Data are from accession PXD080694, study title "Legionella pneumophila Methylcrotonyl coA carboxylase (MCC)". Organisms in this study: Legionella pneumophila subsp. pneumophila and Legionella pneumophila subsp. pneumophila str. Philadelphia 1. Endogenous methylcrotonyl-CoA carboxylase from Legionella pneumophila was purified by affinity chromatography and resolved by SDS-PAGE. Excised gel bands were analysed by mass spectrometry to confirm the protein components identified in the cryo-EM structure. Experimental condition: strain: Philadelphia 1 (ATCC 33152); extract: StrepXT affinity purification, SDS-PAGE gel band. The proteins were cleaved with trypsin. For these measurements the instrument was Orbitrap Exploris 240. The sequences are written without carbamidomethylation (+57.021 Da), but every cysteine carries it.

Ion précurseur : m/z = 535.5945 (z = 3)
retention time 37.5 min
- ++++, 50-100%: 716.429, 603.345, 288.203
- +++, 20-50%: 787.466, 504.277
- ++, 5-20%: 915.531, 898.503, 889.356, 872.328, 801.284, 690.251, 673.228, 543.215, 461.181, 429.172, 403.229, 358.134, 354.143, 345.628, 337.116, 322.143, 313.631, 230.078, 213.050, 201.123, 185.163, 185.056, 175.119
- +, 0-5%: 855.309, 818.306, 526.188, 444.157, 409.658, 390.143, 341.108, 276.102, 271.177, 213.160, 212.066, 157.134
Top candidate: NN(deam)QANM(ox)QALVTDLR (60%) / N(deam)NQANM(ox)QALVTDLR (35%)
Organism: Legionella pneumophila | Neutral mass: 1603.762 Da
Peak annotations for the first candidate: y1 175.12, LV-28 internal 185.16, VT internal 201.12, b2-18 212.07, b2-17 213.05, LV internal 213.16, b2 230.08, y2-17 271.18, M(ox)Q internal 276.10, y2 288.20, b3-17 341.11, b3 358.13, NM(ox)Q internal 390.14, y3 403.23, b4 429.17, QANM(ox) internal 461.18, y4 504.28, b5-17 526.19, b5 543.22, y5 603.35, b6-17 673.23, b6 690.25, y6 716.43, y7 787.47, b7-17 801.28, b7 818.31, y8-17 898.50, y8 915.53